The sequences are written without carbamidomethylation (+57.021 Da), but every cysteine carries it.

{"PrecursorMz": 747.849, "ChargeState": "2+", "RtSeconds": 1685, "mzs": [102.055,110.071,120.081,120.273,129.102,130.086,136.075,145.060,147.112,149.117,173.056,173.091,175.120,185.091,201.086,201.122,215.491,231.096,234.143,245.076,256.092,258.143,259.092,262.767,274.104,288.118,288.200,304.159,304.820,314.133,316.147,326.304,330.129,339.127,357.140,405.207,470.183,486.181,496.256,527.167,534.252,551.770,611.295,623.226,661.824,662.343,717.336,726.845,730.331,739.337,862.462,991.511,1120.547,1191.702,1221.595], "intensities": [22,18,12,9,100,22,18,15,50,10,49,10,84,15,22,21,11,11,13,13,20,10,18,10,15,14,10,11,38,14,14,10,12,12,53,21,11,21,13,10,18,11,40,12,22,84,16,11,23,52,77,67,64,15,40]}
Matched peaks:
175.120 → y1+ +R
304.159 → y2+ +E
405.207 → y3+ +T
534.252 → y4+ +E
662.343 → y5+ +K
862.462 → y7+ +SI
991.511 → y8+ +E
496.256 → y8++
1120.547 → y9+ +E
1221.595 → y10+ +T
611.295 → y10++
661.824 → y11++ +T
173.056 → b1+ +[Carbamyl]-E
274.104 → b2+ +T
551.770 → y9-H2O++
256.092 → b2-H2O+
357.140 → b3-H2O+
486.181 → b4-H2O+
145.060 → a1+
739.337 → prec-NH3++
201.122 → int(SI)
231.096 → int(TE)
258.143 → int(KE)
259.092 → int(EE)
102.055 → imm. E
Top candidate: [Carbamyl]-ETTEESIKETER
Conf.: very high, 99%
Modified residues: carbamylation on the N-terminus
Molecular formula: C59H99N17O28
Theoretical neutral mass: 1493.6845 Da
Matched intensity: 61%
Backbone bonds with an ion: 10 of 11
From protein: Guanine deaminase (GDA, Q9Y2T3)
Location: 182-193
Taxon: Homo sapiens
Order not shown by the fragments: S6-I7

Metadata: Derived from Homo sapiens. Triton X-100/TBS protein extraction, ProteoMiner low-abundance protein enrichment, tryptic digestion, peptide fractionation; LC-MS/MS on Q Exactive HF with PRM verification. Recorded for this sample: material: liver tissue; method: LC-MS/MS, Q Exactive HF. Peptides were generated by digestion with trypsin. The method of fragmentation was HCD.